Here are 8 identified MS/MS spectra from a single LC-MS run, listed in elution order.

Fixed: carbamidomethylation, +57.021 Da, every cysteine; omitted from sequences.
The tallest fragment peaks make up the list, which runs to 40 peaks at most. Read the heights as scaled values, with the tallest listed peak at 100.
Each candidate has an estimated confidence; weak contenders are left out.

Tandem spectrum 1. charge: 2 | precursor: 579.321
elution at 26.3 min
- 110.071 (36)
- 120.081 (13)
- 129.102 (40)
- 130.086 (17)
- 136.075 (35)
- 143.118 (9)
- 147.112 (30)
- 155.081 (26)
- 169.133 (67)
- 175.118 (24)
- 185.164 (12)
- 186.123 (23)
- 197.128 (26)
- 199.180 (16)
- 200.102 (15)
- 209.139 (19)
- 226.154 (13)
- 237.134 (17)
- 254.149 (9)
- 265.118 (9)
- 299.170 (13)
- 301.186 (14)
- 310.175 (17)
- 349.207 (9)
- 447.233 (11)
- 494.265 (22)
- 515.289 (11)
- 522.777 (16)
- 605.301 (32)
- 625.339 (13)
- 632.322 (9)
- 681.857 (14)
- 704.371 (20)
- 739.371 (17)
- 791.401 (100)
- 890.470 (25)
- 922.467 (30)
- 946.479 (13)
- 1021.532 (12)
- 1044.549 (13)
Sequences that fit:
- LGPVSVGTHYK (prob. 0.99)
Modifications: none | Molecular formula: C53H84N14O15 | Intensity explained: 64% | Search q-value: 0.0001
Peak identities:
- 110.071 (36) immonium H
- 120.081 (13) unknown
- 129.102 (40) y1-H2O
- 130.086 (17) y1-NH3
- 136.075 (35) immonium Y
- 143.118 (9) a2
- 147.112 (30) y1
- 155.081 (26) int. GP
- 169.133 (67) int. PV-CO
- 175.118 (24) unknown
- 185.164 (12) unknown
- 186.123 (23) unknown
- 197.128 (26) int. PV
- 199.180 (16) unknown
- 200.102 (15) unknown
- 209.139 (19) unknown
- 226.154 (13) unknown
- 237.134 (17) unknown
- 254.149 (9) int. GPV
- 265.118 (9) unknown
- 299.170 (13) unknown
- 301.186 (14) unknown
- 310.175 (17) y2
- 349.207 (9) unknown
- 447.233 (11) y3
- 494.265 (22) y9^2+
- 515.289 (11) unknown
- 522.777 (16) y10^2+
- 605.301 (32) y5
- 625.339 (13) unknown
- 632.322 (9) unknown
- 681.857 (14) unknown
- 704.371 (20) y6
- 739.371 (17) unknown
- 791.401 (100) y7
- 890.470 (25) y8
- 922.467 (30) unknown
- 946.479 (13) unknown
- 1021.532 (12) unknown
- 1044.549 (13) y10

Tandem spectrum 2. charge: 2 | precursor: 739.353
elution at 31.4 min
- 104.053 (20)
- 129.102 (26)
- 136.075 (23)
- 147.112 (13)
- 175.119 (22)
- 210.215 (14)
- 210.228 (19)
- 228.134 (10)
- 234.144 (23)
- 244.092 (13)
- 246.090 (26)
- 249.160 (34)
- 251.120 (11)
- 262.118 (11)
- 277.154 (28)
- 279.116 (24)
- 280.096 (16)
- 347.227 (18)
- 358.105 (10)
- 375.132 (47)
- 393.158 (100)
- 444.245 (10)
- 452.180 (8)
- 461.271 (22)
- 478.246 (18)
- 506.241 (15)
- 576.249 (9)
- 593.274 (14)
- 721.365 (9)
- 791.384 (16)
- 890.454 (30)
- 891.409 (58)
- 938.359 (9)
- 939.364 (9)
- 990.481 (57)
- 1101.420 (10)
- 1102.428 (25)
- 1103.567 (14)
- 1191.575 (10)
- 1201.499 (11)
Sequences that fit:
- MNEIVGNEETVSR (prob. 0.90)
Modifications: none | Molecular formula: C59H100N18O24S | Intensity explained: 29% | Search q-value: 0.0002
Peak identities:
- 104.053 (20) immonium M
- 129.102 (26) unknown
- 136.075 (23) unknown
- 147.112 (13) unknown
- 175.119 (22) y1
- 210.215 (14) unknown
- 210.228 (19) unknown
- 228.134 (10) unknown
- 234.144 (23) unknown
- 244.092 (13) unknown
- 246.090 (26) b2
- 249.160 (34) unknown
- 251.120 (11) unknown
- 262.118 (11) unknown
- 277.154 (28) unknown
- 279.116 (24) unknown
- 280.096 (16) unknown
- 347.227 (18) unknown
- 358.105 (10) b3-NH3
- 375.132 (47) b3
- 393.158 (100) unknown
- 444.245 (10) unknown
- 452.180 (8) unknown
- 461.271 (22) unknown
- 478.246 (18) unknown
- 506.241 (15) unknown
- 576.249 (9) unknown
- 593.274 (14) unknown
- 721.365 (9) unknown
- 791.384 (16) unknown
- 890.454 (30) unknown
- 891.409 (58) y8
- 938.359 (9) unknown
- 939.364 (9) unknown
- 990.481 (57) y9
- 1101.420 (10) unknown
- 1102.428 (25) unknown
- 1103.567 (14) y10
- 1191.575 (10) unknown
- 1201.499 (11) unknown

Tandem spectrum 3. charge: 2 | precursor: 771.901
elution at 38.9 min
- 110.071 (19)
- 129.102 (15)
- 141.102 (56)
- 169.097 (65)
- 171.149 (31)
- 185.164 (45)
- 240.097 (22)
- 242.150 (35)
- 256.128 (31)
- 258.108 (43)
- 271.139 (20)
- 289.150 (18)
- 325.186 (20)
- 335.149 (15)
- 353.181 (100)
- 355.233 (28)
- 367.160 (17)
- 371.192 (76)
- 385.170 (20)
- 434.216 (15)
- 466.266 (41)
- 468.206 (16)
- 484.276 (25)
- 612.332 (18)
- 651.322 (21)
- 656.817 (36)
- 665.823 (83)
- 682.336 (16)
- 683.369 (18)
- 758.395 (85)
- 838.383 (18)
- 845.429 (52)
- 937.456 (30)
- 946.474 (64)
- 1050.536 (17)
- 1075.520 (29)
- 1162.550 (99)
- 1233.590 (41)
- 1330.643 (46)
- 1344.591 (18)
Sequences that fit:
- LVPASETSPNLVCR (prob. 0.99)
Modifications: only the fixed ones | Molecular formula: C65H111N19O22S | Intensity explained: 55% | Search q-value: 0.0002
Peak identities:
- 110.071 (19) unknown
- 129.102 (15) unknown
- 141.102 (56) int. PA-CO
- 169.097 (65) int. PA
- 171.149 (31) unknown
- 185.164 (45) a2
- 240.097 (22) unknown
- 242.150 (35) unknown
- 256.128 (31) int. PAS
- 258.108 (43) unknown
- 271.139 (20) unknown
- 289.150 (18) unknown
- 325.186 (20) int. PNL
- 335.149 (15) y2
- 353.181 (100) unknown
- 355.233 (28) unknown
- 367.160 (17) unknown
- 371.192 (76) unknown
- 385.170 (20) int. PASE
- 434.216 (15) y3
- 466.266 (41) unknown
- 468.206 (16) unknown
- 484.276 (25) unknown
- 612.332 (18) unknown
- 651.322 (21) unknown
- 656.817 (36) y12-H2O^2+
- 665.823 (83) y12^2+
- 682.336 (16) unknown
- 683.369 (18) unknown
- 758.395 (85) y6
- 838.383 (18) unknown
- 845.429 (52) y7
- 937.456 (30) unknown
- 946.474 (64) y8
- 1050.536 (17) unknown
- 1075.520 (29) y9
- 1162.550 (99) y10
- 1233.590 (41) y11
- 1330.643 (46) y12
- 1344.591 (18) unknown

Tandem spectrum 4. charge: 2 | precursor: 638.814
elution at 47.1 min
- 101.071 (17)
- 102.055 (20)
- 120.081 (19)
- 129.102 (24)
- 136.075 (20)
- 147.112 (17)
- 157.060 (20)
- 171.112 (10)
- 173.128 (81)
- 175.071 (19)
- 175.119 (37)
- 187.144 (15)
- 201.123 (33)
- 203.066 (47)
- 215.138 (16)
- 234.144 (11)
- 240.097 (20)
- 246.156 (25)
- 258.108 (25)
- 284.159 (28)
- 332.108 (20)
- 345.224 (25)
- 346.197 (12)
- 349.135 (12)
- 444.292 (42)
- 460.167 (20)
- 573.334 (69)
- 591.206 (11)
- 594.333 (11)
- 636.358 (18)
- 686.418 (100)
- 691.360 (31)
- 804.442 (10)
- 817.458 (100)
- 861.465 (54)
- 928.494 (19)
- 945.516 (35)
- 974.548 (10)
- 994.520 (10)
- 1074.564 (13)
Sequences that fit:
- SDEQMLEVVAR (prob. 0.99)
Modifications: none | Molecular formula: C52H89N15O20S | Intensity explained: 60% | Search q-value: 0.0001
Peak identities:
- 101.071 (17) immonium Q
- 102.055 (20) immonium E
- 120.081 (19) unknown
- 129.102 (24) unknown
- 136.075 (20) unknown
- 147.112 (17) unknown
- 157.060 (20) unknown
- 171.112 (10) int. VA
- 173.128 (81) unknown
- 175.071 (19) a2
- 175.119 (37) y1
- 187.144 (15) unknown
- 201.123 (33) unknown
- 203.066 (47) b2
- 215.138 (16) unknown
- 234.144 (11) unknown
- 240.097 (20) int. EQ-H2O
- 246.156 (25) y2
- 258.108 (25) int. EQ
- 284.159 (28) unknown
- 332.108 (20) b3
- 345.224 (25) y3
- 346.197 (12) unknown
- 349.135 (12) unknown
- 444.292 (42) y4
- 460.167 (20) b4
- 573.334 (69) y5
- 591.206 (11) b5
- 594.333 (11) unknown
- 636.358 (18) unknown
- 686.418 (100) y6
- 691.360 (31) unknown
- 804.442 (10) unknown
- 817.458 (100) y7
- 861.465 (54) unknown
- 928.494 (19) y8-NH3
- 945.516 (35) y8
- 974.548 (10) unknown
- 994.520 (10) unknown
- 1074.564 (13) y9
Likely interfering peptide: LSTLGISGEALSK, charge 2, m/z 638.36; its peaks: y1 147.112, b2 201.123, y2 234.144, y7 691.360, y8 804.442, y9 861.465, y10 974.548

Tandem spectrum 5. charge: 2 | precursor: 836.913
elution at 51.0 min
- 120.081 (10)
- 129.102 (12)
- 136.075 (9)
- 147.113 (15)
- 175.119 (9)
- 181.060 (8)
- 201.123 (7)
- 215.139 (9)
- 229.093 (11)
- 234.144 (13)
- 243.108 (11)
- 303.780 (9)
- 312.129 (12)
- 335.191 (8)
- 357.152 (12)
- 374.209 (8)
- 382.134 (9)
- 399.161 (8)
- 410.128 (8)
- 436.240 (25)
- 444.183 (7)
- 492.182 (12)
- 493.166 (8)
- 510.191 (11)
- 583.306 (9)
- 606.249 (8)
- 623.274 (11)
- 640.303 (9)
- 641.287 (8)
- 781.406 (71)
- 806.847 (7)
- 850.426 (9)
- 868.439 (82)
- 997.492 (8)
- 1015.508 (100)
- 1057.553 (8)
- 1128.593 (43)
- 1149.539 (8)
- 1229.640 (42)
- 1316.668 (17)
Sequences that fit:
- AGNNSTLFSPTFTTSK (prob. 0.99)
Modifications: none | Molecular formula: C73H113N19O26 | Intensity explained: 77% | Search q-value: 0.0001
Peak identities:
- 120.081 (10) immonium F
- 129.102 (12) y1-H2O
- 136.075 (9) unknown
- 147.113 (15) y1
- 175.119 (9) unknown
- 181.060 (8) unknown
- 201.123 (7) unknown
- 215.139 (9) int. TL
- 229.093 (11) int. NN
- 234.144 (13) y2
- 243.108 (11) b3
- 303.780 (9) unknown
- 312.129 (12) unknown
- 335.191 (8) y3
- 357.152 (12) b4
- 374.209 (8) unknown
- 382.134 (9) unknown
- 399.161 (8) unknown
- 410.128 (8) unknown
- 436.240 (25) y4
- 444.183 (7) b5
- 492.182 (12) unknown
- 493.166 (8) unknown
- 510.191 (11) unknown
- 583.306 (9) y5
- 606.249 (8) unknown
- 623.274 (11) unknown
- 640.303 (9) b7-H2O
- 641.287 (8) b7-NH3
- 781.406 (71) y7
- 806.847 (7) unknown
- 850.426 (9) y8-H2O
- 868.439 (82) y8
- 997.492 (8) y9-H2O
- 1015.508 (100) y9
- 1057.553 (8) unknown
- 1128.593 (43) y10
- 1149.539 (8) unknown
- 1229.640 (42) y11
- 1316.668 (17) y12

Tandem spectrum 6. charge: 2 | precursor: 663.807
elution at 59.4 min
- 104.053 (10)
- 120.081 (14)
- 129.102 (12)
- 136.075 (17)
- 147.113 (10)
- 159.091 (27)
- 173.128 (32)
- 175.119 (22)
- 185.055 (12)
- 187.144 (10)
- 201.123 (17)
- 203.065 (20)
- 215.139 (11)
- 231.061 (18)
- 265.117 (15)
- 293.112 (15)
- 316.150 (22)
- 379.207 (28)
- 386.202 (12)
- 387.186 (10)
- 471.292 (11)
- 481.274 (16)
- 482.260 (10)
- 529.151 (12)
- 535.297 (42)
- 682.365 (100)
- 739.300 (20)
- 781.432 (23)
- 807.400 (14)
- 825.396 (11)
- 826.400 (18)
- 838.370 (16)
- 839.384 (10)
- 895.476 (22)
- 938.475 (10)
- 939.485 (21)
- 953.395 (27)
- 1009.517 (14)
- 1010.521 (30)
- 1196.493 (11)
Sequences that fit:
- DDSNNVFGVGFR (prob. 0.99)
Modifications: none | Molecular formula: C57H83N17O20 | Intensity explained: 41% | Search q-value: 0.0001
Peak identities:
- 104.053 (10) unknown
- 120.081 (14) immonium F
- 129.102 (12) unknown
- 136.075 (17) unknown
- 147.113 (10) unknown
- 159.091 (27) unknown
- 173.128 (32) unknown
- 175.119 (22) y1
- 185.055 (12) unknown
- 187.144 (10) unknown
- 201.123 (17) unknown
- 203.065 (20) a2
- 215.139 (11) unknown
- 231.061 (18) b2
- 265.117 (15) unknown
- 293.112 (15) unknown
- 316.150 (22) unknown
- 379.207 (28) y3
- 386.202 (12) unknown
- 387.186 (10) unknown
- 471.292 (11) unknown
- 481.274 (16) unknown
- 482.260 (10) unknown
- 529.151 (12) b5-NH3
- 535.297 (42) y5
- 682.365 (100) y6
- 739.300 (20) unknown
- 781.432 (23) y7
- 807.400 (14) unknown
- 825.396 (11) unknown
- 826.400 (18) unknown
- 838.370 (16) unknown
- 839.384 (10) unknown
- 895.476 (22) y8
- 938.475 (10) unknown
- 939.485 (21) unknown
- 953.395 (27) unknown
- 1009.517 (14) y9
- 1010.521 (30) unknown
- 1196.493 (11) unknown

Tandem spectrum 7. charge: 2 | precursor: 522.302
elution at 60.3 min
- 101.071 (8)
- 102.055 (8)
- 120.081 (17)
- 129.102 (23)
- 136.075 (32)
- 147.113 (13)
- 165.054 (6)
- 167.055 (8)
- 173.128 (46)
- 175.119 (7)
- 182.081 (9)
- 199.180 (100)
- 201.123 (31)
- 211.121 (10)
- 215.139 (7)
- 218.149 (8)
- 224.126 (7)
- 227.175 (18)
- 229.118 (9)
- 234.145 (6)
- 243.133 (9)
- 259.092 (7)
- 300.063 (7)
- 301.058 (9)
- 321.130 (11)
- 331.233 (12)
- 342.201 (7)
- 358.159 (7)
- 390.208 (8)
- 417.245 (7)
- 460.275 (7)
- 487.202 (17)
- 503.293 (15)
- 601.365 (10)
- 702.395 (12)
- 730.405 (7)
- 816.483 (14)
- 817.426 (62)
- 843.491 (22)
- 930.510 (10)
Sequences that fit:
- LIDLEELAK (prob. 0.99)
Modifications: none | Molecular formula: C47H82N10O16 | Intensity explained: 58% | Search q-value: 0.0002
Peak identities:
- 101.071 (8) unknown
- 102.055 (8) immonium E
- 120.081 (17) unknown
- 129.102 (23) y1-H2O
- 136.075 (32) unknown
- 147.113 (13) y1
- 165.054 (6) unknown
- 167.055 (8) unknown
- 173.128 (46) unknown
- 175.119 (7) unknown
- 182.081 (9) unknown
- 199.180 (100) a2
- 201.123 (31) y2-NH3
- 211.121 (10) unknown
- 215.139 (7) int. LE-CO
- 218.149 (8) y2
- 224.126 (7) unknown
- 227.175 (18) b2
- 229.118 (9) int. ID
- 234.145 (6) unknown
- 243.133 (9) int. LE
- 259.092 (7) int. EE
- 300.063 (7) unknown
- 301.058 (9) unknown
- 321.130 (11) unknown
- 331.233 (12) y3
- 342.201 (7) b3
- 358.159 (7) int. DLE
- 390.208 (8) unknown
- 417.245 (7) unknown
- 460.275 (7) y4
- 487.202 (17) int. DLEE
- 503.293 (15) unknown
- 601.365 (10) unknown
- 702.395 (12) y6
- 730.405 (7) unknown
- 816.483 (14) unknown
- 817.426 (62) y7
- 843.491 (22) unknown
- 930.510 (10) y8
Likely interfering peptide: TVLEALGNVK, charge 2, m/z 522.31; its peaks: y4 417.245, y6 601.365, y7 730.405, y8 843.491

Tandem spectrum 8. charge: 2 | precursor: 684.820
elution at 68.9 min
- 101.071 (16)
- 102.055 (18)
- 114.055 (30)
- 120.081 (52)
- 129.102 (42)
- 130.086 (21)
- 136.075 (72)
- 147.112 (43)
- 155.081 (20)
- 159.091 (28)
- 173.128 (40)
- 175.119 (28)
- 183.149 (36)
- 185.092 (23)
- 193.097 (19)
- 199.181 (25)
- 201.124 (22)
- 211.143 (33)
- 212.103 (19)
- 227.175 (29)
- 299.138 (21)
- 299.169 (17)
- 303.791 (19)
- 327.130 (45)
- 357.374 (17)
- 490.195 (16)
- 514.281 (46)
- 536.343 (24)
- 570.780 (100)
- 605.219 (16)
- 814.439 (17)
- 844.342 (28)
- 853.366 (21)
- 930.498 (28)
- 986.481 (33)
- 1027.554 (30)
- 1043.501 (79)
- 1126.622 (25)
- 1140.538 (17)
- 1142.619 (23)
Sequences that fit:
- (+42.01)-ADPGGDYDYLLK (prob. 0.99)
Modifications: acetylation on the N-terminus | Molecular formula: C62H89N13O22 | Intensity explained: 45% | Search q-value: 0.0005
Peak identities:
- 101.071 (16) unknown
- 102.055 (18) unknown
- 114.055 (30) b1
- 120.081 (52) unknown
- 129.102 (42) y1-H2O
- 130.086 (21) y1-NH3
- 136.075 (72) immonium Y
- 147.112 (43) y1
- 155.081 (20) unknown
- 159.091 (28) unknown
- 173.128 (40) unknown
- 175.119 (28) unknown
- 183.149 (36) unknown
- 185.092 (23) unknown
- 193.097 (19) unknown
- 199.181 (25) unknown
- 201.124 (22) unknown
- 211.143 (33) unknown
- 212.103 (19) int. PGG
- 227.175 (29) unknown
- 299.138 (21) unknown
- 299.169 (17) unknown
- 303.791 (19) unknown
- 327.130 (45) int. DPGG
- 357.374 (17) unknown
- 490.195 (16) int. PGGDY
- 514.281 (46) unknown
- 536.343 (24) y4
- 570.780 (100) y10^2+
- 605.219 (16) int. PGGDYD
- 814.439 (17) y6
- 844.342 (28) unknown
- 853.366 (21) unknown
- 930.498 (28) unknown
- 986.481 (33) y8
- 1027.554 (30) unknown
- 1043.501 (79) y9
- 1126.622 (25) unknown
- 1140.538 (17) unknown
- 1142.619 (23) unknown

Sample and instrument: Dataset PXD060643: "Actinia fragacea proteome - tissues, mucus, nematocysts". Taxonomy: Actinia fragacea. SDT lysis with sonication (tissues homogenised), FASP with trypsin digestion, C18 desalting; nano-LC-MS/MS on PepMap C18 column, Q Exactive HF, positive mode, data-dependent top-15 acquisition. The sample: material: nematocysts; extract: SDT buffer protein extract, trypsin digest. Digestion enzyme: trypsin. Instrument | Q Exactive HF.